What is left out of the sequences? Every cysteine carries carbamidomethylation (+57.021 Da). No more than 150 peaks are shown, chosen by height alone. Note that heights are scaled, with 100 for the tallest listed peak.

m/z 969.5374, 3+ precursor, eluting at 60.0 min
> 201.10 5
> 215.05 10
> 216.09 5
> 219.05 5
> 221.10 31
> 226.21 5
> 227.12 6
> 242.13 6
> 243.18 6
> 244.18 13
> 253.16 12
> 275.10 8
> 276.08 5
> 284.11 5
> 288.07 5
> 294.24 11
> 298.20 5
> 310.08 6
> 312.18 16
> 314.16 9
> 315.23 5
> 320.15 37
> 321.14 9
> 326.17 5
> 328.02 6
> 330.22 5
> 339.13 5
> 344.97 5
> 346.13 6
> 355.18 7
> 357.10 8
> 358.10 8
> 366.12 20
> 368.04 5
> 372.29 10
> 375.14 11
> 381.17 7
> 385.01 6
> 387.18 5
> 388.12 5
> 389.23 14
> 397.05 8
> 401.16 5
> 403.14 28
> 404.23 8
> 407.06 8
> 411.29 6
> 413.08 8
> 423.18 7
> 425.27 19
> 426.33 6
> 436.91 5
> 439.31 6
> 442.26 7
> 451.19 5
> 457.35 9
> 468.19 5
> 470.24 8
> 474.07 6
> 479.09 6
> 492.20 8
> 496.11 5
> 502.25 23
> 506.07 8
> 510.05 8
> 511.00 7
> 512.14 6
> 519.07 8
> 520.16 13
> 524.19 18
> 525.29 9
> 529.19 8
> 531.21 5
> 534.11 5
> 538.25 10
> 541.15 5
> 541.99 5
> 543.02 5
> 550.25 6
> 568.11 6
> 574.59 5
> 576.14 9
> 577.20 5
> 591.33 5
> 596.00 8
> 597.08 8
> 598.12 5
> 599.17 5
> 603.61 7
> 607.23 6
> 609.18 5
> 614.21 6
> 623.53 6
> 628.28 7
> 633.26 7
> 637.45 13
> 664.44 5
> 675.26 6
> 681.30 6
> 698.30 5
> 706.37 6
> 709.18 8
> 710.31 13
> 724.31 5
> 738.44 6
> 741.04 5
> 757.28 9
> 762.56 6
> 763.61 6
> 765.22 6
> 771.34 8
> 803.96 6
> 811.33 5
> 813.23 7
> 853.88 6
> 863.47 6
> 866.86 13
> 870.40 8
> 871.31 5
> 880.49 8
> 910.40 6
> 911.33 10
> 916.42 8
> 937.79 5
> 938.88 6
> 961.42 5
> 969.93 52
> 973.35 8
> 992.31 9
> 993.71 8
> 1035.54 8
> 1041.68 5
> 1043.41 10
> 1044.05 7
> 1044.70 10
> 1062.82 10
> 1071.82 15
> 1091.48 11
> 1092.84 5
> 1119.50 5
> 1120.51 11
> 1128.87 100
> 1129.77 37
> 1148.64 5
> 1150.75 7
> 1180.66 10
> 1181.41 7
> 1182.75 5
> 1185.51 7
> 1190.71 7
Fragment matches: y(2) +PK = 244.18 | y(3) +K = 372.29 | y(8) = 863.47 | y(10) +VE = 1091.48 | y(11) +V = 1190.71 | y(16)²⁺ = 866.86 | y(21)²⁺ = 1128.87 | b(2) +YG = 221.10 | b(3) +V = 320.15 | b(4) +M = 451.19 | b(5) +S = 538.25 | b(5)-H2O = 520.16
Sequence: YGVMSIPTLLVLKDGEVVETSVGFKPK
Match probability: 0.99
Modified residues: none; Elemental formula: C134H220N30O39S; Mass error: +1.0 ppm; Matched intensity: 19%; Cleavages seen: 11 of 26; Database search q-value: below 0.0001; Source protein: Thioredoxin (trxA, P14949); Stretches of unproven order: Y1-G2, P7-V11, L12-E16, V18-E19, T20-F24, P26-K27

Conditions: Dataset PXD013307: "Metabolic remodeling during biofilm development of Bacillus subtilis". Derived from Bacillus subtilis subsp. subtilis NCIB 3610 = ATCC 6051 = DSM 10. Sample details: strain: NCIB 3610; material: pellicle biofilm cells; time: 28 h. Peptides were produced with trypsin as the protease. The method of fragmentation was HCD. Fragment masses are of low resolution, good to about 0.5 m/z.